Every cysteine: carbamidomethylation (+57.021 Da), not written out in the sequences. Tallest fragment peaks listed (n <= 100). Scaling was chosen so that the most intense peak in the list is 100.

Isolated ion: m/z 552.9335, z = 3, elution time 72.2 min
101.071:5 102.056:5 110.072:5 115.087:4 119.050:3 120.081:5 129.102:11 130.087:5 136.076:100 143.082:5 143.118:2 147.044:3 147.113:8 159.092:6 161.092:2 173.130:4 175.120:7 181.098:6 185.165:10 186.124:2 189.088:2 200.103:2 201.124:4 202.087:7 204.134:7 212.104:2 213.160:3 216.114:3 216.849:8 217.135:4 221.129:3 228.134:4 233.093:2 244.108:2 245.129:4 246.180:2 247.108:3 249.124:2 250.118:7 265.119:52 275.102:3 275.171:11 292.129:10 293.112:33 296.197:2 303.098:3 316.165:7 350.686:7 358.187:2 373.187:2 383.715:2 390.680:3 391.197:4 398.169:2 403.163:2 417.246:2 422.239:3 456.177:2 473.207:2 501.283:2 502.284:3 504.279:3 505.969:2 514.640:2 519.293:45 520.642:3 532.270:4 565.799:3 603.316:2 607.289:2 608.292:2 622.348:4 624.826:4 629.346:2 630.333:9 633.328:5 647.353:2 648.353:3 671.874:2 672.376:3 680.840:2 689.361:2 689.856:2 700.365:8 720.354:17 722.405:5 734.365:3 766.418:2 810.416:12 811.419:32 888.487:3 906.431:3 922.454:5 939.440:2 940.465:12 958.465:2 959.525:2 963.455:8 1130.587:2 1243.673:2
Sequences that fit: {"TSPNEGLSGNPADLER": "highly likely, 90%"}
PTMs: none
Chemical formula: C67H109N21O28
Calculated monoisotopic mass: 1655.7751 Da
Mass error: +2.2 ppm
Explained intensity: 6%
Cleavages seen: 7 of 15
From protein: Plasma membrane calcium-transporting ATPase 1 (ATP2B1, P20020)
Organism: Homo sapiens
Precursor neutral mass: 1655.779 Da
Order taken from the database: T1-S2, P3-L7, S8-N10, L14-E15
What each peak is:
immonium E 102.06
a2 161.09
y1 175.12
b2 189.09
y6(2+) 350.69
y3 417.25
y4 532.27
y5 603.32
y6 700.37
y9 958.47
Apparently also in the isolation window: YEYQPFAGK/2 at m/z 551.77, with y1 147.11, y2 204.13, y3 275.17, b2 293.11, y4 422.24, b3 456.18, y5 519.29, y6 647.35, y7 810.42

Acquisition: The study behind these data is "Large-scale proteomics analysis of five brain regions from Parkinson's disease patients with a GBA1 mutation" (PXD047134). Sample: Homo sapiens. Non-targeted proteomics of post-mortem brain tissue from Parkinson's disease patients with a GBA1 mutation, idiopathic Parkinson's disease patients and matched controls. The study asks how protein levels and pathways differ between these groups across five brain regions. Experimental condition: material: brain tissue; clinical group: idiopathic Parkinson's disease. Digestion protease: trypsin. The mass spectrometer used was Q Exactive HF, with HCD as the fragmentation method.